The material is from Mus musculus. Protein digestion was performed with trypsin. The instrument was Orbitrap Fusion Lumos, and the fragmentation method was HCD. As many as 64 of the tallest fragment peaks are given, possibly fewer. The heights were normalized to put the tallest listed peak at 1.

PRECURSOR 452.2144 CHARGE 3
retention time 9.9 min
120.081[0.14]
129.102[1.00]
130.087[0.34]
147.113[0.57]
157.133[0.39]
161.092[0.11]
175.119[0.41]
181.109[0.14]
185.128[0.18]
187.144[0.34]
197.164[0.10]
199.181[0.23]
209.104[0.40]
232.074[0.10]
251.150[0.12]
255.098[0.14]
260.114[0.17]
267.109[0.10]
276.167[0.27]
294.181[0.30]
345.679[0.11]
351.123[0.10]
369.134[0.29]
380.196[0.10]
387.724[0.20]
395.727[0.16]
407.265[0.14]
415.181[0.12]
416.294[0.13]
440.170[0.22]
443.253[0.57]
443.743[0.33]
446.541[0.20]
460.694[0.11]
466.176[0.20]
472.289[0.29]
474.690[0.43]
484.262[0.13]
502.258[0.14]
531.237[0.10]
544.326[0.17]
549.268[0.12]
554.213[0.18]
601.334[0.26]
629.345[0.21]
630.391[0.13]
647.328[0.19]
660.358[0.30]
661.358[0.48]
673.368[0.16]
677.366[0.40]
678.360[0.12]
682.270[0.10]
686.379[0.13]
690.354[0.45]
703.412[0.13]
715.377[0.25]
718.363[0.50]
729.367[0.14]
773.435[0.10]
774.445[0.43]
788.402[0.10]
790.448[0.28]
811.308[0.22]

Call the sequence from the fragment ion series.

The precursor ion (m/z 452.2144, charge 3+) has a neutral mass of 1353.621 Da.

y series from the C-terminal end, starting value H2O + H+ (19.018):
y1 147.113: +128.095 = K
y2 294.181: +147.068 = F
y3 407.265: +113.084 = L/I
y4 544.326: +137.061 = H
y5 673.368: +129.042 = E
Subtract the last y ion from the whole peptide (MH+): 681.26 = residues not identified by this step

b ions: N-terminus first, starting mass one proton (1.007):
b2 209.104: +208.097 = possibly A + H (order not shown)
b3 369.134: +160.030 = C(+57.02)
b4 440.170: +71.036 = A
b5 554.213: +114.043 = N
b6 682.270: +128.057 = Q
b7 811.308: +129.038 = E

These singly charged ions give only part of the sequence: (208.097 Da)C(cam)ANQEHLFK. Mass does not tell L from I, so L stands for either.

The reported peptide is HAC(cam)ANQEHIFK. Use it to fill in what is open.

The gap of 208.097 is HA, calculated 208.096.
Whole peptide: calculated 1353.625 Da, measured 1353.621.

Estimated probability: 99%
Assignments:
| m/z | ion |
|---|---|
| 120.081 | immonium F |
| 129.102 | y1-18 |
| 130.087 | y1-17 |
| 147.113 | y1 |
| 181.109 | a2 |
| 209.104 | b2 |
| 294.181 | y2 |
| 351.123 | b3-18 |
| 369.134 | b3 |
| 407.265 | y3 |
| 440.170 | b4 |
| 446.541 | precursor-17^3 |
| 466.176 | b8-17^2 |
| 474.690 | b8^2 |
| 531.237 | b9^2 |
| 544.326 | y4 |
| 554.213 | b5 |
| 673.368 | y5 |
| 682.270 | b6 |
| 811.308 | b7 |